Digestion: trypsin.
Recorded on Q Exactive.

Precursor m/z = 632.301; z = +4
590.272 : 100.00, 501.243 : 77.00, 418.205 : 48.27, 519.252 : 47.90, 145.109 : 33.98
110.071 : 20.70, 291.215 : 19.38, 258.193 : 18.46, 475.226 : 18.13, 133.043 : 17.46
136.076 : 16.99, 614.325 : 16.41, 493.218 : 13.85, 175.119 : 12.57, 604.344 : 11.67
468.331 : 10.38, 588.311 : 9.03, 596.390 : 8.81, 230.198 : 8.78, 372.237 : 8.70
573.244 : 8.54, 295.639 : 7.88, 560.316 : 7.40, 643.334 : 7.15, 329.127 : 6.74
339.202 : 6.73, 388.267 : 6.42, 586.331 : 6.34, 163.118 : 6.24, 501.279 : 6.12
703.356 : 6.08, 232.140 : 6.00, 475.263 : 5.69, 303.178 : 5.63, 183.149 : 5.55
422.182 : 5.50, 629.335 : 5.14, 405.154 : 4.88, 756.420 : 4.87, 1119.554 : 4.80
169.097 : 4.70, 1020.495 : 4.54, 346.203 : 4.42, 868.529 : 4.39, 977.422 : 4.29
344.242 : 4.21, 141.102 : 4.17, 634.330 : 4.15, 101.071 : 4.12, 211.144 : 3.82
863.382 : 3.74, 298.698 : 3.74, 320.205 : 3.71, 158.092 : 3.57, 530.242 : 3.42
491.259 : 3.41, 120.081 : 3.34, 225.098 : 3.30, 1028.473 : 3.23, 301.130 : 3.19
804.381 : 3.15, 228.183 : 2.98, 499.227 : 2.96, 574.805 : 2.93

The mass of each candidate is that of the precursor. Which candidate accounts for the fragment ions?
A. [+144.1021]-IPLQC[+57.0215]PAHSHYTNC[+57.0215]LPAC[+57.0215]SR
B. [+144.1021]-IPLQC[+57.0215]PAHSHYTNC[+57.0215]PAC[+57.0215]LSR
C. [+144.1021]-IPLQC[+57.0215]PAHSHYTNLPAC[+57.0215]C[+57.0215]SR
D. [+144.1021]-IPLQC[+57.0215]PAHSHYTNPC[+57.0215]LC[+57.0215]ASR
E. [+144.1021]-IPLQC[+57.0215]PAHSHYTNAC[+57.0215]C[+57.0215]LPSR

It is A, [+144.1021]-IPLQC[+57.0215]PAHSHYTNC[+57.0215]LPAC[+57.0215]SR. Tally of matched b and y ions: 14 for A, 10 for B, 10 for C, 10 for D and 9 for E.

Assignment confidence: secure, 99%
Fragment assignments:
175.119 y1+
422.182 y3+
493.218 y4+
590.272 y5+
295.639 y5++
703.356 y6+
863.382 y7+
977.422 y8+
258.193 b1+
468.331 b3+
596.390 b4+
756.420 b5+
574.805 b9++
643.334 b10++
158.092 y1-NH3+
405.154 y3-NH3+
573.244 y5-NH3+
634.330 b10-H2O++
230.198 a1+
329.127 int. C[+57.0215]PA
339.202 int. PLQ
101.071 immonium Q
110.071 immonium H
133.043 immonium C(cam)
136.076 immonium Y
145.109 cleaved tag